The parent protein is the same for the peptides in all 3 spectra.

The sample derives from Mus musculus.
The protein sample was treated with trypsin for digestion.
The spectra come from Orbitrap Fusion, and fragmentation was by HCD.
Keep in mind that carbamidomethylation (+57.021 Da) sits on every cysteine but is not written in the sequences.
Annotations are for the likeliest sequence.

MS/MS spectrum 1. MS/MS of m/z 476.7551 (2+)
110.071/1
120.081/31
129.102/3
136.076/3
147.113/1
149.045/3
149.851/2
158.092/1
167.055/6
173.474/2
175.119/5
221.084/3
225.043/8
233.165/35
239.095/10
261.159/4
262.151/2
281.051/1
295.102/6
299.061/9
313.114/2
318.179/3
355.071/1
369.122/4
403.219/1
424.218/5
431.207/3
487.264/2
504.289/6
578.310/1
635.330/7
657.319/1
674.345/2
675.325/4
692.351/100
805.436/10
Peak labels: 175.119: y1 +R; 262.151: y2 +S; 504.289: y3 +K(gg); 635.330: y4 +M; 692.351: y5 +G; 805.436: y6 +I; 403.219: y6^2; 261.159: b2 +FI; 318.179: b3 +G; 158.092: y1-NH3; 487.264: y3-NH3; 675.325: y5-NH3; 431.207: b4-H2O; 233.165: a2; 120.081: imm F
ID: FIGMK(gg)SR
Conf.: almost certain

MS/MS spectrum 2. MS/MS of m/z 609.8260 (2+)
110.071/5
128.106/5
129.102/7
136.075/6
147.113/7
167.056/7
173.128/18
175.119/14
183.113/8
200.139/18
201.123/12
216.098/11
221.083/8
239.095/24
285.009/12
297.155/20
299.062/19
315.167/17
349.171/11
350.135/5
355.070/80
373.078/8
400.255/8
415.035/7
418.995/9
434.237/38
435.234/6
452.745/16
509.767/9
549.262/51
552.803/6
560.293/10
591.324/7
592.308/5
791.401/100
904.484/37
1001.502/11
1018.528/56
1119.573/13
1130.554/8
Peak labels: 175.119: y1 +R; 434.237: y4 +GTT; 549.262: y5 +D; 791.401: y6 +K(gg); 904.484: y7 +I; 452.745: y7^2; 1018.528: y8 +N; 509.767: y8^2; 1119.573: y9 +T; 560.293: y9^2; 201.123: b2 +VT; 315.167: b3 +N; 1001.502: y8-NH3; 183.113: b2-H2O; 297.155: b3-H2O; 173.128: a2; 216.098: int(TN)
ID: VTNIK(gg)DGTTR
Conf.: almost certain

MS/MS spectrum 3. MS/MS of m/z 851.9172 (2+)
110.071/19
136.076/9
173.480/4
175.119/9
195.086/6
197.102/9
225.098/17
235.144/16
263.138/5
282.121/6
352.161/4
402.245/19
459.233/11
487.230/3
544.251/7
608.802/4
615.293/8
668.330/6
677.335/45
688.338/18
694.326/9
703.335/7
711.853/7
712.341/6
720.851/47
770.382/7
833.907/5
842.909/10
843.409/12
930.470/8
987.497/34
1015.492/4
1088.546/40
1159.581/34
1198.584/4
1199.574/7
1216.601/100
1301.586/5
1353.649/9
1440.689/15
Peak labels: 175.119: y1 +R; 402.245: y3 +QV; 688.338: y6 +GND; 930.470: y7 +K(gg); 987.497: y8 +G; 1088.546: y9 +T; 1159.581: y10 +A; 1216.601: y11 +G; 608.802: y11^2; 1353.649: y12 +H; 677.335: y12^2; 1440.689: y13 +S; 720.851: y13^2; 770.382: y14^2 +V; 263.138: b2 +YV; 487.230: b4 +SH; 544.251: b5 +G; 615.293: b6 +A; 1015.492: b9 +TGK(gg); 1301.586: b12 +GND; 1198.584: y11-H2O; 1199.574: y11-NH3; 668.330: y12-H2O^2; 712.341: y13-NH3^2; 235.144: a2; 459.233: a4; 842.909: precursor-H2O^2; 843.409: precursor-NH3^2; 195.086: int(HG); 197.102: int(SH-CO); 225.098: int(SH); 282.121: int(SHG); 110.071: imm H; 136.076: imm Y
ID: YVSHGATGK(gg)GNDQVR
Conf.: almost certain

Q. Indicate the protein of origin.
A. Argininosuccinate synthase (Ass1, P16460).

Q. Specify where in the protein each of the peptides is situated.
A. YVSHGATGKGNDQVR (113-127), VTNIKDGTTR (235-244), FIGMKSR (273-279).

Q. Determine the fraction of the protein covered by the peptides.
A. 8% of the protein: 32 of 412 residues.